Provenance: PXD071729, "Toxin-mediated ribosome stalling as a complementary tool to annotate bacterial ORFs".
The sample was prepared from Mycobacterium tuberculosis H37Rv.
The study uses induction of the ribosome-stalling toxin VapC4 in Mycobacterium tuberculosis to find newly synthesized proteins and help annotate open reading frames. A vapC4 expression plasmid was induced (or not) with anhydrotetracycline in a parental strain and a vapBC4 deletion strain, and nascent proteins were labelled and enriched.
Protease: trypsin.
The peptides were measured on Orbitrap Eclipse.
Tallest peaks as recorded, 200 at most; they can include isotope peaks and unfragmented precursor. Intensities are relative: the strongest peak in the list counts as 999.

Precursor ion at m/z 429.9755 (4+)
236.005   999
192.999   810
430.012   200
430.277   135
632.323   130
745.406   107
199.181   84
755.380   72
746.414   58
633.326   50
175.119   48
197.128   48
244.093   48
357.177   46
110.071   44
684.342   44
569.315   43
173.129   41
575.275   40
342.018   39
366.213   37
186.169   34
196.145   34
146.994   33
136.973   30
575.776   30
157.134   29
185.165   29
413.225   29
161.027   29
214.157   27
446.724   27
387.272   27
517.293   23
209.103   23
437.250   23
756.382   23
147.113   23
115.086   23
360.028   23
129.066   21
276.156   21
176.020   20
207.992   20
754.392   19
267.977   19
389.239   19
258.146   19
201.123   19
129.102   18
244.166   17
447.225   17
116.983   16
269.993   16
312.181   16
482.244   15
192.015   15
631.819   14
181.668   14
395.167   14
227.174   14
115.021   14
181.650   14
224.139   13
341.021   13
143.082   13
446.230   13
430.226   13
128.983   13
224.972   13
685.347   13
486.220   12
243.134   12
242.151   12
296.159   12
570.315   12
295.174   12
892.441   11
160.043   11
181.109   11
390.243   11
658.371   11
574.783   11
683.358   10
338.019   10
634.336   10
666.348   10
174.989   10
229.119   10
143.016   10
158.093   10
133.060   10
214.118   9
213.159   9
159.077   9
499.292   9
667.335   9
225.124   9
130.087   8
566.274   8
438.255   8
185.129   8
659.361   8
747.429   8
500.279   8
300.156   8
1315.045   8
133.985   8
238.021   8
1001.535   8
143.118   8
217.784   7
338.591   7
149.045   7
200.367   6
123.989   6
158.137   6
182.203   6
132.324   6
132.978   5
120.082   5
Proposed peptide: QIAAALDAAHAN(deam)GVTHR - 0.98
Error: +1.5 ppm | Explained intensity: 16% | Source protein: Serine/threonine-protein kinase PknD (pknD, P9WI79) | Residues: 121-137 | Taxon: Mycobacterium tuberculosis | Neutral mass: 1715.873 Da | Order taken from the database: Q1-I2, D7-A8, G13-V14
Fragment ions: 110.071 H immonium, 158.093 y_1-NH3, 175.119 y_1, 214.157 a_2, 224.139 b_2-H2O, 225.124 b_2-NH3, 242.151 b_2, 276.156 y_5-H2O++, 295.174 b_3-H2O, 296.159 b_3-NH3, 312.181 y_2, 366.213 b_4-H2O, 413.225 y_3, 437.250 b_5-H2O, 438.255 b_5-H2O 13C, 446.724 y_8++, 447.225 y_8++ 13C, 482.244 y_9++, 566.274 b_12-NH3++, 569.315 y_5, 570.315 y_5 13C, 574.783 b_12++, 575.275 y_11++, 575.776 y_11++ 13C, 631.819 y_12++, 666.348 b_7-NH3, 667.335 y_13++, 684.342 y_6, 685.347 y_6 13C, 755.380 y_7, 756.382 y_7 13C, 892.441 y_8